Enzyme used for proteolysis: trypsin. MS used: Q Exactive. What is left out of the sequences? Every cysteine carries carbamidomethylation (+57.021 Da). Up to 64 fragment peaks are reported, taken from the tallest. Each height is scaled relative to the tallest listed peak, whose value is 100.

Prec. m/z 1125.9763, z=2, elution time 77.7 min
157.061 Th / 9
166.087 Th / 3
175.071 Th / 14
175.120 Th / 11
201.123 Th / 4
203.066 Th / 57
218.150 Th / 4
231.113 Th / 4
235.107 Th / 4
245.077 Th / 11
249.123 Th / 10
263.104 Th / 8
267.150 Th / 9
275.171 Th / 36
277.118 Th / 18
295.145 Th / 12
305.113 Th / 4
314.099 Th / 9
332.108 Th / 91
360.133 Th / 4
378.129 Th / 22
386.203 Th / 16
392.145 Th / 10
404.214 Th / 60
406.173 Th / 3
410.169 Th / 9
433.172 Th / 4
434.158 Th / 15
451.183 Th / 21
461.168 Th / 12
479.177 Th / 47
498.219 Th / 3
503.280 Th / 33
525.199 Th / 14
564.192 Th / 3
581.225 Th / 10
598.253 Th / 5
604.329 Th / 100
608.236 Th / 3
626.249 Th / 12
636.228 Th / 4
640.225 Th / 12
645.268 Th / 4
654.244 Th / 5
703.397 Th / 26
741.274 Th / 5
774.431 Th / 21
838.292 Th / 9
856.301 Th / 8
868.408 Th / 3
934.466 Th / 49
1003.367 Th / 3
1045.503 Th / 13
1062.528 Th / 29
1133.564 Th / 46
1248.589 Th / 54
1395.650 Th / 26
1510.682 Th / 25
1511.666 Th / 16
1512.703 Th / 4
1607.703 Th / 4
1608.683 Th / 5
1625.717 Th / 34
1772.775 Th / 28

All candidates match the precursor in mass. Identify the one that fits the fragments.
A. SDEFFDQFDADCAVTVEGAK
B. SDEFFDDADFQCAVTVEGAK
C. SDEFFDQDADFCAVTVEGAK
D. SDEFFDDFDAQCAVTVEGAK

SDEFFDDFDAQCAVTVEGAK, candidate D.

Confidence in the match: 0.99
Assigned peaks: 175.071 (a2); 201.123 (y2-17); 203.066 (b2); 218.150 (y2); 235.107 (internal FD-28); 245.077 (internal DE); 249.123 (internal EF-28); 263.104 (internal FD); 267.150 (internal FF-28); 275.171 (y3); 277.118 (internal EF); 295.145 (internal FF); 314.099 (b3-18); 332.108 (b3); 360.133 (internal AQC); 378.129 (internal FDD); 386.203 (y4-18); 392.145 (internal DEF); 404.214 (y4); 410.169 (internal FFD); 451.183 (a4); 461.168 (b4-18); 479.177 (b4); 503.280 (y5); 525.199 (internal FFDD); 598.253 (a5); 604.329 (y6); 608.236 (b5-18); 626.249 (b5); 703.397 (y7); 741.274 (b6); 774.431 (y8); 838.292 (b7-18); 856.301 (b7); 934.466 (y9); 1003.367 (b8); 1045.503 (y10-17); 1062.528 (y10); 1133.564 (y11); 1248.589 (y12); 1395.650 (y13); 1510.682 (y14); 1607.703 (y15-18); 1608.683 (y15-17); 1625.717 (y15); 1772.775 (y16)